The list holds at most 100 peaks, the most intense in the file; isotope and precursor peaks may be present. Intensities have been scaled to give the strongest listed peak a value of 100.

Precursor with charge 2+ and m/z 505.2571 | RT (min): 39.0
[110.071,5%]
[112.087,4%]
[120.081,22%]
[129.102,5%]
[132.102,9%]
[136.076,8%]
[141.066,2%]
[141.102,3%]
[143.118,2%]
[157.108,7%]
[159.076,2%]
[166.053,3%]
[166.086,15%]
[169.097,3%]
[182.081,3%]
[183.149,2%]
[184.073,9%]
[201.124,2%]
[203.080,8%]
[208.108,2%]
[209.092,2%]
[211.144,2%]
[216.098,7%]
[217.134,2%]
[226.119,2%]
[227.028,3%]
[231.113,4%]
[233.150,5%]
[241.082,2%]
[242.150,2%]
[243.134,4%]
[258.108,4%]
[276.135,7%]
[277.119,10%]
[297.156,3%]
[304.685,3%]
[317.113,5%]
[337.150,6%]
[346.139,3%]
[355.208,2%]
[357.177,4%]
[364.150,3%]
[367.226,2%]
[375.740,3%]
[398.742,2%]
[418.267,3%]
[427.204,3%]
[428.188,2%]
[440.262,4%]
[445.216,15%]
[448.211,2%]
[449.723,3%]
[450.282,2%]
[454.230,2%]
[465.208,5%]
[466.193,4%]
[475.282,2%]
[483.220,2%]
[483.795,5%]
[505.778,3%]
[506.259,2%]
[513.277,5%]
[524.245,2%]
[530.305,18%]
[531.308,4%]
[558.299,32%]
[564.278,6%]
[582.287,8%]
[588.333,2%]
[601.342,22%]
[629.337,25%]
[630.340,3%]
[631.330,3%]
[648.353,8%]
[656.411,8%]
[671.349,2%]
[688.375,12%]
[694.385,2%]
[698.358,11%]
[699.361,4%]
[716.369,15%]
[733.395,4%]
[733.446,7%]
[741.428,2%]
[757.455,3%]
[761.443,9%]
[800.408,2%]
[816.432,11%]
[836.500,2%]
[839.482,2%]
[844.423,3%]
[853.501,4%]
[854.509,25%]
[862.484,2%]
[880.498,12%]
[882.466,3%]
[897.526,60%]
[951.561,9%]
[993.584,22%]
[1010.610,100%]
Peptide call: RNSSIASQF (0.99)
Theoretical neutral mass: 1008.4989 Da
Matched intensity: 33%
Cleavages seen: 5 of 8
Protein match: Arrestin domain-containing protein 4 (ARRDC4, Q8NCT1)
Protein's organism: Homo sapiens
Residues the ladder does not order: R1-S4
Matched peaks: 166.086 is y1, 445.216 is b4, 558.299 is b5, 629.337 is b6, 716.369 is b7, 844.423 is b8, 276.135 is y2-H2O, 277.119 is y2-NH3, 364.150 is y3-NH3, 427.204 is b4-H2O, 428.188 is b4-NH3, 698.358 is b7-H2O, 530.305 is a5, 601.342 is a6, 688.375 is a7, 816.432 is a8, 112.087 is immonium R-NH3, 120.081 is immonium F, 531.308 is a5 iso1, 630.340 is b6 iso1, 699.361 is b7-H2O iso1

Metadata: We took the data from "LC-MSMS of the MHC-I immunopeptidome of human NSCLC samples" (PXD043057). Sample organism: Homo sapiens. The samples were not digested with a protease. Acquired on orbitrap.